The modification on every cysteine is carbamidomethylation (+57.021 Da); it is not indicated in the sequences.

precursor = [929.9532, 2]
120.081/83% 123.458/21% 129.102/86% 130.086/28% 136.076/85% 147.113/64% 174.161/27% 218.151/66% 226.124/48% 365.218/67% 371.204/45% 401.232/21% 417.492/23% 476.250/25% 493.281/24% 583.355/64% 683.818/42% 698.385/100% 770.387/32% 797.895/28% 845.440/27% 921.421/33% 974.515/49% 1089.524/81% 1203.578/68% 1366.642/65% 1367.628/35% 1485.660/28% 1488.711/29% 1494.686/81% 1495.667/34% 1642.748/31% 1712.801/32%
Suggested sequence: RVDLVDFEDNYQFAK
Reliability: 0.99
Other candidates: none
PTMs: none
Matched intensity: 76%
Backbone bonds with an ion: 10 of 14
Protein match: Ficolin-2 (FCN2, Q15485)
Location: 192-206
Taxon: Homo sapiens
Residues the ladder does not order: R1-D3, L4-V5, E8-D9
Peak assignments:
ion	m/z
immonium F	120.081
y1-18	129.102
y1-17	130.086
immonium Y	136.076
y1	147.113
y2	218.151
y3	365.218
b3	371.204
y4-17	476.250
y4	493.281
b5	583.355
b11(2+)	683.818
b6	698.385
y6	770.387
b7	845.440
b9	1089.524
b10	1203.578
b11	1366.642
y12	1488.711
b12	1494.686
b14	1712.801

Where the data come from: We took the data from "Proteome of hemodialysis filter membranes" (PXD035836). Sample species: Homo sapiens. Sample details: material: hemodialysis membrane eluate; clinical group: end stage renal disease; treatment: hemodialysis; extract: chaotropic buffer elution; time: day 9; method: Orbitrap Exploris 480 with FAIMS. Cleavage enzyme: trypsin. The technique used to fragment the peptides was HCD.